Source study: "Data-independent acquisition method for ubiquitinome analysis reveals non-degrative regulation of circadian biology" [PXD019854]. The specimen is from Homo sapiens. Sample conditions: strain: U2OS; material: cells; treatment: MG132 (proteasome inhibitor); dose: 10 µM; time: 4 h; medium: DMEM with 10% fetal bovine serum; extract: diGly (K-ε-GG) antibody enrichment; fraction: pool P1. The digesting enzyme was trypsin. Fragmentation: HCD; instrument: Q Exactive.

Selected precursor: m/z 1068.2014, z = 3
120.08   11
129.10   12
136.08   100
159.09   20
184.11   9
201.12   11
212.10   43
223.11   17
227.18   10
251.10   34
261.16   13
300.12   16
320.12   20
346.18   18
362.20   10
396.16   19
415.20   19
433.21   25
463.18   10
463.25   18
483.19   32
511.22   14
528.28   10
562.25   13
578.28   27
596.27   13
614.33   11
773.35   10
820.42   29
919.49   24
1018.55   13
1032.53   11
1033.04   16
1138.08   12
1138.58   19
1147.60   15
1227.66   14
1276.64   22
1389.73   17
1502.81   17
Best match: YSYSILSNPNPSDYVLLEEVVK[GG]DTTNK
Probability: 99%
Lower-ranked matches: nothing close
Chemical formula: C142H220N34O50; Calculated mass: 3201.5718 Da; Share of listed intensity explained: 80%; Backbone bonds with an ion: 14 of 26; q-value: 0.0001; Species: Homo sapiens
What each peak is:
imm(Y): 136.08
int NP: 212.10
b2: 251.10
b4-H2O: 483.19
y6: 820.42
y5: 578.28
y7: 919.49
y10: 1276.64
b3-H2O: 396.16
y19²⁺ iso1: 1138.58
y4: 463.25
a2: 223.11
y12: 1502.81
y11: 1389.73
int PSD: 300.12
y17²⁺ iso1: 1033.04
y9: 1147.60
int PNPSD: 511.22
y2: 261.16
b5-H2O: 596.27
int PSDYV: 562.25
y8: 1018.55
y1-H2O: 129.10
y19²⁺: 1138.08
y17²⁺: 1032.53
int SI: 201.12
int PSDY: 463.18
int IL: 227.18
y3: 362.20
int NP-CO: 184.11